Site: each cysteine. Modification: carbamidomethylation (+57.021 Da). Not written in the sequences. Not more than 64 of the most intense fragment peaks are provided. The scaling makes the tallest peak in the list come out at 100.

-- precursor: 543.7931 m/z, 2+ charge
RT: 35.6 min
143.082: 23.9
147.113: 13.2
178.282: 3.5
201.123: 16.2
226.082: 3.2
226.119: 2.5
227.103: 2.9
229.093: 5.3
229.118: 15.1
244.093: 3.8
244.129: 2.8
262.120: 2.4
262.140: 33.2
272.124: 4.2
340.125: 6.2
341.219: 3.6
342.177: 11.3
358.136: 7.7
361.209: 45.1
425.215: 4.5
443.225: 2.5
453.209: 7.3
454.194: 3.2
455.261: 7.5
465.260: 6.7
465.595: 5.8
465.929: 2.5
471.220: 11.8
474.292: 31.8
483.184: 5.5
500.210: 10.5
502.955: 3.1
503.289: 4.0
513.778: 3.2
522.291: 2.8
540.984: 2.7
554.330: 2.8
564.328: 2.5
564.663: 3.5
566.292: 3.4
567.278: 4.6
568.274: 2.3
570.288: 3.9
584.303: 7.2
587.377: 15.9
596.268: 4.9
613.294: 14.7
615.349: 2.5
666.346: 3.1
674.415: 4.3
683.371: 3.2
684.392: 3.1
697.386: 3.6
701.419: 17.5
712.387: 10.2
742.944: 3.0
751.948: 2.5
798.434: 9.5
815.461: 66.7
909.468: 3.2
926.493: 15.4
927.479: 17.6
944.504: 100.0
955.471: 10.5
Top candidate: [Carbamyl]-VENNLIVDK
Certainty: 75%
Competing matches: anything else [25%]
Observed mass: 1085.572 Da
Peak labels: 143.082: b1, 147.113: y1, 226.082: int(EN-H2O), 229.093: int(NN), 244.093: int(EN), 244.129: a2, 262.140: y2, 272.124: b2, 340.125: int(ENN-H2O), 341.219: int(NLI), 342.177: int(NNL), 358.136: int(ENN), 361.209: y3, 455.261: int(NNLI), 471.220: int(ENNL), 474.292: y4, 483.184: b4-NH3, 500.210: b4, 587.377: y5, 596.268: b5-NH3, 613.294: b5, 684.392: y6-NH3, 701.419: y6, 798.434: y7-NH3, 815.461: y7, 926.493: y8-H2O, 927.479: y8-NH3, 944.504: y8

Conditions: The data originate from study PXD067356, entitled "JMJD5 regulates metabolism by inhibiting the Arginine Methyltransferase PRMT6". The study's record names Homo sapiens and Mus musculus. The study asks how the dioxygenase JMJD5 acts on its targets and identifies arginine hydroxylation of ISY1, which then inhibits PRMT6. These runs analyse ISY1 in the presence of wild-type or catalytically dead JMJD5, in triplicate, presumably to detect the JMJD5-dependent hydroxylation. Sample details: genotype: JMJD5 wild type. The proteins underwent trypsin digestion. Fragmentation was carried out by HCD, with Orbitrap Fusion Lumos as the instrument.